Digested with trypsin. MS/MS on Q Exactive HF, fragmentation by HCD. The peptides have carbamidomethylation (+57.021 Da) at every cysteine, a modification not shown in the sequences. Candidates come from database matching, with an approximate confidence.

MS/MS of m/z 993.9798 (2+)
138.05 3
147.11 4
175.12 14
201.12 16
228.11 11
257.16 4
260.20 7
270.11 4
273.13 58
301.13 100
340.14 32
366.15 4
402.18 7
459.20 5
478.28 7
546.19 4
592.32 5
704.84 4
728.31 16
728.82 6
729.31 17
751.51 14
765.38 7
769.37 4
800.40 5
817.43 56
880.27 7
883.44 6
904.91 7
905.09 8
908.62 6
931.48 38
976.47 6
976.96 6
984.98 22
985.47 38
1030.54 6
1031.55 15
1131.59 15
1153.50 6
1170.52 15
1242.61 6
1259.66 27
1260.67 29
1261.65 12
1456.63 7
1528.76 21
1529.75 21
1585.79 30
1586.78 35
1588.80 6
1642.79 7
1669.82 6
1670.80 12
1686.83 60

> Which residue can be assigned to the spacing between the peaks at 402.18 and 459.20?
The gap amounts to 57.02; the matching residue is glycine (G) at residue mass 57.02.

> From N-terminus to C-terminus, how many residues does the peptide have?
18 residues in total.

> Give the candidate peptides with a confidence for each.
HYTGPGDQTVNPQNGFVR (prob. 99%)

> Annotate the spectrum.
175.12: y1; 201.12: TV internal; 257.16: y2-NH3; 270.11: PGD internal; 273.13: a2; 301.13: b2; 402.18: b3; 459.20: b4; 478.28: y4; 592.32: y5; 728.31: b7; 800.40: y7-NH3; 817.43: y7; 931.48: y8; 984.98: parent-H2O++; 985.47: parent-NH3++; 1030.54: y9; 1131.59: y10; 1153.50: b11-NH3; 1170.52: b11; 1242.61: y11-NH3; 1259.66: y11; 1260.67: y11 isotope; 1528.76: y14; 1529.75: y14 isotope; 1585.79: y15; 1586.78: y15 isotope; 1669.82: y16-NH3; 1686.83: y16

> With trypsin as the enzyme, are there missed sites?
Missed cleavages: none.

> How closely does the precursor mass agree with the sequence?
From the calculated m/z, 993.9745, an error of +5.4 ppm follows.

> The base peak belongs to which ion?
Ion b2 is the peak at m/z 301.13: the first 2 residues (HY), charge 1+.

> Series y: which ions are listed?
y1, y4, y5, y7, y8, y9, y10, y11, y14, y15 and y16.